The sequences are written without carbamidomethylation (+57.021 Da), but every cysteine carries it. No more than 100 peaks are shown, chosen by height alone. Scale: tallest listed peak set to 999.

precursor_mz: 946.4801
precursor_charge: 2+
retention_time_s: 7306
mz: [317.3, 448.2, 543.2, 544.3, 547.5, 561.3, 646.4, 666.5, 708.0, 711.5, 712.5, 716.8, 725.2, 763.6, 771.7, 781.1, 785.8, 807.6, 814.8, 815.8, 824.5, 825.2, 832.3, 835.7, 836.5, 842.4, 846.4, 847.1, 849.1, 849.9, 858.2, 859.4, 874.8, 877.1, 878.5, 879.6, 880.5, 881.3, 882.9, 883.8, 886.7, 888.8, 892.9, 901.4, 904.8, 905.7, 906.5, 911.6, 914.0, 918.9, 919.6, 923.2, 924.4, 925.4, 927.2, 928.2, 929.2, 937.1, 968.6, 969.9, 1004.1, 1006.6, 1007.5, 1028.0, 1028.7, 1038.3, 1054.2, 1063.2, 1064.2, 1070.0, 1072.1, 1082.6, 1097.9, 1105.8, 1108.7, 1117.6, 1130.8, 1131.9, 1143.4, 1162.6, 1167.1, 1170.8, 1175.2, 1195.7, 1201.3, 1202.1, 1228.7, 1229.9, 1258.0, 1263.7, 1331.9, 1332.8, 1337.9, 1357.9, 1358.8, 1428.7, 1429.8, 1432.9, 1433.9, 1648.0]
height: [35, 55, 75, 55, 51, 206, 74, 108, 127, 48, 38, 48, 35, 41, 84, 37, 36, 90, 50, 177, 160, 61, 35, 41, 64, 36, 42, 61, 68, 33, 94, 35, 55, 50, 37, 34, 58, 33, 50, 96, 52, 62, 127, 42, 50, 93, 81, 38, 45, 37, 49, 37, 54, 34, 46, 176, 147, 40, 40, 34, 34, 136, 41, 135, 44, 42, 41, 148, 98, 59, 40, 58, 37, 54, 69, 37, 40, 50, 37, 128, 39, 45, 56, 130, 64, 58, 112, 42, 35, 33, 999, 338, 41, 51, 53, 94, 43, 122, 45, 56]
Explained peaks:
ion	m/z
y4	448.2
y5	547.5
b5	561.3
y12++	666.5
y13-H2O++	708.0
y15-H2O++	815.8
y15++	824.5
b8	886.7
y8	905.7
y9	1006.6
y9 iso1	1007.5
y10	1105.8
b10-NH3	1130.8
b11-H2O	1228.7
b11-H2O iso1	1229.9
y12	1331.9
y12 iso1	1332.8
y13	1432.9
y13 iso1	1433.9
y15	1648.0
Top candidate: MISQTPEVTCVVVDVSK (firm, 99%)
Modified residues: only the fixed ones | Elemental formula: C80H138N20O28S2 | Calculated mass: 1890.9431 Da | Error: +1.4 ppm | Explained intensity: 39% | Bond coverage: 8 of 16 | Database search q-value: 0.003 | Observed mass: 1890.946 Da | Peptide ends: one end was not made by the enzyme | Order not shown by the fragments: M1-I2, S3-Q4, P6-E7, C10-V12, D14-K17

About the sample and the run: This one is from Sus scrofa domesticus. Recorded for this sample: material: decellularized breast fatty tissue extracellular matrix. Enzyme: trypsin. The instrument in this experiment was LTQ Orbitrap Elite. Fragments were measured at unit resolution, so match them within 0.5 m/z.